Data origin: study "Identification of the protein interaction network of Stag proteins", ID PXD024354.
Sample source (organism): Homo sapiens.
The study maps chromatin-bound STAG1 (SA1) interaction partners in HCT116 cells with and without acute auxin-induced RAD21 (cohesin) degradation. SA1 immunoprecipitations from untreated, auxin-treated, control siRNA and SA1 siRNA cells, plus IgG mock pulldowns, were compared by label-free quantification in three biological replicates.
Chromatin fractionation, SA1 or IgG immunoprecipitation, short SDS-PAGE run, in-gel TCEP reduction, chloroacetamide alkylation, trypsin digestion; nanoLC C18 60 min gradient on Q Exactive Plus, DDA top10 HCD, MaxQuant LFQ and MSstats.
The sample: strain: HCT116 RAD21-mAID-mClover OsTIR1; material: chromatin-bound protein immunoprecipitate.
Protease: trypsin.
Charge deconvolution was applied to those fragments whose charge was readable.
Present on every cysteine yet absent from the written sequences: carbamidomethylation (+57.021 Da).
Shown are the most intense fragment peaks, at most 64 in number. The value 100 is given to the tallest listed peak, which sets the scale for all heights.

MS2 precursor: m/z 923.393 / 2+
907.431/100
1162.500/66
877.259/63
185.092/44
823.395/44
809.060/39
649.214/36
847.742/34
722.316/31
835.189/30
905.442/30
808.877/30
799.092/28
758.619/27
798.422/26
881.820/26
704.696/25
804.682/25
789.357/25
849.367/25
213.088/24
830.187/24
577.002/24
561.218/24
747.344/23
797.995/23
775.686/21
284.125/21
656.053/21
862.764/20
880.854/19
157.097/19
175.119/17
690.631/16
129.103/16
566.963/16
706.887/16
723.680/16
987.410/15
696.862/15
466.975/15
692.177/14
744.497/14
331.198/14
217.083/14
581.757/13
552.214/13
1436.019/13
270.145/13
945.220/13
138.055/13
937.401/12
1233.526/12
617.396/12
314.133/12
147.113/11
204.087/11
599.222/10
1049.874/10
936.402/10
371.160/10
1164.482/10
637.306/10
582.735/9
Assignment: SEPSPDAPESPSSCSPSK (high)
Monoisotopic mass: 1844.7734 Da | Bond coverage: 8 of 17 | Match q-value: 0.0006 | Protein match: NHS-like protein 1 (NHSL1, Q5SYE7) | Protein's organism: Homo sapiens
Peak labels: y1-H2O at 129.103, y1 at 147.113, b2 at 217.083, b3 at 314.133, y3 at 331.198, y11 2+ at 581.757, y8 at 849.367, y9 at 936.402, y11 at 1162.500, y12 at 1233.526